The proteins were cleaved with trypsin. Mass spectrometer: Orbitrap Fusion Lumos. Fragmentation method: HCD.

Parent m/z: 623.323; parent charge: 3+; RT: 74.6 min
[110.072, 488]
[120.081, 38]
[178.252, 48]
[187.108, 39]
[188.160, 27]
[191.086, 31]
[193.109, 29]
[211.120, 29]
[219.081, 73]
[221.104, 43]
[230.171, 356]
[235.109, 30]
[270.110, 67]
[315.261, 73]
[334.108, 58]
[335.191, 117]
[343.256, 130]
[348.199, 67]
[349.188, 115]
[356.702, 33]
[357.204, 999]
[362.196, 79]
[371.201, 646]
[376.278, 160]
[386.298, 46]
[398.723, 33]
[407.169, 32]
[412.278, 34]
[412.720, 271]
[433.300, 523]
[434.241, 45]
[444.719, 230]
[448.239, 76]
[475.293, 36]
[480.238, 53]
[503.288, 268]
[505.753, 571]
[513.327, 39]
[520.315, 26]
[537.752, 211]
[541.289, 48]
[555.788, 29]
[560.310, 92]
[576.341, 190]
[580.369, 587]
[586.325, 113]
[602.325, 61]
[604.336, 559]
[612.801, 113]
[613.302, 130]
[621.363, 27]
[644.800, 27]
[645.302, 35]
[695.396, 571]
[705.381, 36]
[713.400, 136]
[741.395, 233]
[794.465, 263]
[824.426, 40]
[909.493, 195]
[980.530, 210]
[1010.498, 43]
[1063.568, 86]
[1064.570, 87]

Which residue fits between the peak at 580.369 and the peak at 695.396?
A difference of 115.027 is observed; it matches aspartate (D), residue mass 115.027.

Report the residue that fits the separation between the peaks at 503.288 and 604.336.
Peak-to-peak difference 101.048; matches threonine (T), residue mass 101.048.

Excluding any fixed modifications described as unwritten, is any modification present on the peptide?
Modified: yes (a TMT 6/10/11-plex tag on the N-terminus, carbamidomethylation on C2, oxidation on M5 and a TMT 6/10/11-plex tag on K12).

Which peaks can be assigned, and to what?
376.278 y1 +K[+229.1629], 433.300 y2 +G, 580.369 y3 +F, 695.396 y4 +D, 348.199 y4++, 794.465 y5 +V, 909.493 y6 +D, 980.530 y7 +A, 343.256 b1 +[+229.1629]-I, 503.288 b2 +C[+57.0215], 604.336 b3 +T, 741.395 b4 +H, 371.201 b4++, 444.719 b5++ +M[+15.9949], 480.238 b6++ +A, 537.752 b7++ +D, 644.800 b9++ +VD, 1063.568 y8-CH4SO, 586.325 b3-H2O, 362.196 b4-H2O++, 1010.498 b7-CH4SO, 315.261 a1, 475.293 a2, 576.341 a3, 713.400 a4, 191.086 int M[+15.9949]A-CO, 219.081 int M[+15.9949]A, 334.108 int M[+15.9949]AD, 110.072 imm. H, 120.081 imm. F, 230.171 tag ion, 645.302 b9++ M+1, 1064.570 y8-CH4SO M+1

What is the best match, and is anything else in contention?
[+229.1629]-IC[+57.0215]THM[+15.9949]ADVDFGK[+229.1629]
Match probability: 99%

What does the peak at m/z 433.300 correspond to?
The ion y2 gives the peak at m/z 433.300; it corresponds to the last 2 residues (GK), charge 1+.